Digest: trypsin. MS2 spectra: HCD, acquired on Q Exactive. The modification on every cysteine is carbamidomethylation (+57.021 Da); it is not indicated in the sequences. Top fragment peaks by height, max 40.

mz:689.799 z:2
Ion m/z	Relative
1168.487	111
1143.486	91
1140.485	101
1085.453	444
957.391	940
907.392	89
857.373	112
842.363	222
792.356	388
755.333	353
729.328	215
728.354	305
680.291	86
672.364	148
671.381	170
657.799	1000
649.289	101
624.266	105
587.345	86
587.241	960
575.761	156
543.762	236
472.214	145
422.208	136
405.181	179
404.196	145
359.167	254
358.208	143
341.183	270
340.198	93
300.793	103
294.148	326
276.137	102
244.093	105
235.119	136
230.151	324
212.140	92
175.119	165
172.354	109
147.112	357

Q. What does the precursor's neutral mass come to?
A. 1377.583 Da = 2 × (m/z − 1.00728).

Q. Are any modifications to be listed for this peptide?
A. Yes. To be listed: acetylation on the N-terminus and oxidation on M11.

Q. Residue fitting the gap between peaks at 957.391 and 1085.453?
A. Gap of 128.062 observed, consistent with residue mass 128.059 for glutamine (Q).

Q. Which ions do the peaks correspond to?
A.
mz,ion
147.11,y1
230.15,y2-CH4SO
244.09,int DQ
276.14,y2-H2O
294.15,y2
358.21,y3-CH4SO
359.17,int DSR
404.20,y3-H2O
405.18,y3-NH3
422.21,y3
472.21,b4
543.76,y10-CH4SO 2+
575.76,y10 2+
587.24,b5
624.27,y5
657.80,parent-CH4SO 2+
728.35,y7-CH4SO
755.33,b7
792.36,y7
842.36,b8
957.39,b9
1085.45,b10
1168.49,b11-CH4SO

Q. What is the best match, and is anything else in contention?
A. [Acetyl]-ADSRDPASDQM[Oxidation]K
Conf.: confident
Could also be: n/a